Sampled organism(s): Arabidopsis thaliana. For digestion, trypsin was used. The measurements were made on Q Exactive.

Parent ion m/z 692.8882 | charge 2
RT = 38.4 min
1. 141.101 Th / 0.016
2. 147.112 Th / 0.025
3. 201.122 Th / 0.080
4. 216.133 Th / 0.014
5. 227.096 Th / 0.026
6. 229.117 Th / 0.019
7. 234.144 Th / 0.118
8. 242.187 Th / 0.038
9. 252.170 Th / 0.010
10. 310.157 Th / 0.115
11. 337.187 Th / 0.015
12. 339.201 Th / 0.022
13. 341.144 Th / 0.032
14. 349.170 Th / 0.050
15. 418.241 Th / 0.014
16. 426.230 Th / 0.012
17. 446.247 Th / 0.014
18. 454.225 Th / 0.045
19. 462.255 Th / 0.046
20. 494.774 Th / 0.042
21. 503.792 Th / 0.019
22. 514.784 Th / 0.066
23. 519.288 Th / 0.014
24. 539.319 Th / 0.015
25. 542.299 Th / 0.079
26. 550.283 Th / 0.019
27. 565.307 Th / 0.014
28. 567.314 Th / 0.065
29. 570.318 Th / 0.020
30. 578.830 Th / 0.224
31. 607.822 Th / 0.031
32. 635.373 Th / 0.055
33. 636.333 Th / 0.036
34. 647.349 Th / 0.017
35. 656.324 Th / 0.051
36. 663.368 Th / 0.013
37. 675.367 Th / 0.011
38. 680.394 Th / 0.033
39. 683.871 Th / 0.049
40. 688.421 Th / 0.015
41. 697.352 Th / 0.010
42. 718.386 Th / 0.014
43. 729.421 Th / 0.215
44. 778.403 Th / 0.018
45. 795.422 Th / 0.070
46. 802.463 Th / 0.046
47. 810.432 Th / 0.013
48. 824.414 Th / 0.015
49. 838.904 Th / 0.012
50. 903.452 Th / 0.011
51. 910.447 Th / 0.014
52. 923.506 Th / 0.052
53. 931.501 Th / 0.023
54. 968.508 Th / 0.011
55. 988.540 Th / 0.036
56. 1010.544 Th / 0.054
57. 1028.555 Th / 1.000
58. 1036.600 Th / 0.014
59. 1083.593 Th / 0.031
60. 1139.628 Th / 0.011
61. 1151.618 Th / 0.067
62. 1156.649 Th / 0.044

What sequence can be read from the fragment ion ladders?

Precursor m/z = 692.8882, charge = 2+, neutral mass = 1383.762 Da.

y series, C-terminal end first, starting from the mass of water plus a proton (19.018):
y1 147.112: +128.094 = K
y2 234.144: +87.032 = S
y3 349.170: +115.026 = D
y4 462.255: +113.085 = L/I
y6 688.421: +226.166 = a mass that would fit L/I + L/I
y7 802.463: +114.042 = N
y8 931.501: +129.038 = E
y9 1028.555: +97.054 = P
y10 1156.649: +128.094 = K
From: last y ion; to: whole peptide (MH+); difference: 228.12 = possibly D + L/I, or E + V (order not shown)

The b series is read from the N-terminus and starts from a proton (1.007):
b2 229.117: +228.110 = possibly D + L/I, or E + V, or M + P (order not shown)
b? 697.352: +468.235 = an open gap
b? 810.432: +113.080 = L/I
b? 923.506: +113.074 = L/I
b? 1036.600: +113.094 = L/I
b? 1151.618: +115.018 = D
The last b ion falls 215.14 short of MH+ minus water, which corresponds to possibly K + S (order not shown)

Reading, N- to C-terminus: [gap 228.110]KPENLLLDSK (unresolved stretches are given as masses). Each L may be isoleucine.

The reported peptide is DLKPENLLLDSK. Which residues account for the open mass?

The gap of 228.110 is DL, calculated 228.111.
Total: 1383.761 Da calculated, 1383.762 Da from the precursor.

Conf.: almost certain, 99%
Matched peaks: 147.11 = y1, 234.14 = y2, 349.17 = y3, 462.26 = y4, 688.42 = y6, 802.46 = y7, 931.50 = y8, 1028.56 = y9, 514.78 = y9++, 1156.65 = y10, 578.83 = y10++, 635.37 = y11++, 229.12 = b2, 697.35 = b6, 810.43 = b7, 923.51 = b8, 1036.60 = b9, 1151.62 = b10, 216.13 = y2-H2O, 1010.54 = y9-H2O, 1139.63 = y10-NH3, 570.32 = y10-NH3++, 339.20 = b3-H2O, 567.31 = b10-H2O++, 201.12 = a2, 683.87 = prec-H2O++, 242.19 = internal-LK, 341.14 = internal-PEN, 454.23 = internal-PENL, 680.39 = internal-PENLLL